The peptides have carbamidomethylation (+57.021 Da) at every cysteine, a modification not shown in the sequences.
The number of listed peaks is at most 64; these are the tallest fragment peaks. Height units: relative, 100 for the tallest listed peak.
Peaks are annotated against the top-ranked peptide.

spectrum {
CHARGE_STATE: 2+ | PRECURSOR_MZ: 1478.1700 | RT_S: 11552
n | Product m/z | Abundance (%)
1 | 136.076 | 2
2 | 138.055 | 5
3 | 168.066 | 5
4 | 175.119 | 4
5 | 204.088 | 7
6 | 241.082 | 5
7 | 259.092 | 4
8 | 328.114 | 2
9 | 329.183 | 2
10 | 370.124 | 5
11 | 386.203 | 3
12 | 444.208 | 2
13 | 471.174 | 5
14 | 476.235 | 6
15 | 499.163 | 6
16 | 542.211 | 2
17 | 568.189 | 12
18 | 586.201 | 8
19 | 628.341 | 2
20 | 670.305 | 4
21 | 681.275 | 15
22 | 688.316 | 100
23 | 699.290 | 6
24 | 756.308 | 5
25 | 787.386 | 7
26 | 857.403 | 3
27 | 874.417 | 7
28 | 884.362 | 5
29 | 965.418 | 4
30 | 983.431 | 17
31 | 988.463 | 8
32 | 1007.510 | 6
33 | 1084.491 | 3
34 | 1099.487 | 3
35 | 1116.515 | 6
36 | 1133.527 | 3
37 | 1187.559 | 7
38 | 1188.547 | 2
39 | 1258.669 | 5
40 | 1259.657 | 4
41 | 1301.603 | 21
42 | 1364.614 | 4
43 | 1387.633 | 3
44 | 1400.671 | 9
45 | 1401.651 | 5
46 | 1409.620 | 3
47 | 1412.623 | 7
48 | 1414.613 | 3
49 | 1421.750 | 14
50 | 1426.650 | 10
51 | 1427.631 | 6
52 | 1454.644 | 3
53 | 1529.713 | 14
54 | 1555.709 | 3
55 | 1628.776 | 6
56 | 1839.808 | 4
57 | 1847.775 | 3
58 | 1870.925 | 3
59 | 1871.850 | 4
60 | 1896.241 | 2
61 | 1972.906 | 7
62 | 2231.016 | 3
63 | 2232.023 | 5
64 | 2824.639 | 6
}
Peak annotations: 476.24 = y4, 688.32 = y6 +PD, 787.39 = y7 +V, 874.42 = y8 +S, 988.46 = y9 +N, 1116.52 = y10 +Q, 1187.56 = y11 +A, 1301.60 = y12 +N, 1400.67 = y13 +V, 1529.71 = y14 +E, 1628.78 = y15 +V, 1871.85 = y17 +DQ, 1972.91 = y18 +T, 241.08 = b2 +[-17.0265]-QE, 370.12 = b3 +E, 499.16 = b4 +E, 586.20 = b5 +S, 699.29 = b6 +L, 756.31 = b7 +G, 884.36 = b8 +Q, 983.43 = b9 +V, 1084.49 = b10 +T, 1426.65 = b13 +DQV, 1839.81 = b17, 329.18 = y3-18, 670.31 = y6-18, 857.40 = y8-17, 1099.49 = y10-17, 568.19 = b5-18, 681.28 = b6-18, 965.42 = b9-18, 1409.62 = b13-17, 471.17 = a4, 259.09 = internal EE, 386.20 = internal SLGQ, 444.21 = internal QVTD, 542.21 = internal PDEEA
Peptide candidates:
* [-17.0265]-QEEESLGQVTDQVEVNAQNSVPDEEAK - 99%
Mods: cyclisation to pyroglutamate on the N-terminus; Monoisotopic mass: 2954.3265 Da; Error: -0.4 ppm; Explained intensity: 74%; Backbone bonds with an ion: 20 of 26; Protein's organism: Homo sapiens; Neutral mass: 2954.325 Da; Order taken from the database: Q1-E2, D11-Q12, P22-D23, E24-K27

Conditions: The origin of the sample is Homo sapiens. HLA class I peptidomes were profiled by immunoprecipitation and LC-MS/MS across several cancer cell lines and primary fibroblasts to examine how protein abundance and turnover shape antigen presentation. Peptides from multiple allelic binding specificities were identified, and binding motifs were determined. Conditions of this sample: material: cells; extract: HLA class I bound peptides (immunoprecipitation); fraction: SCX fraction 1. The experiment used HCD for fragmentation.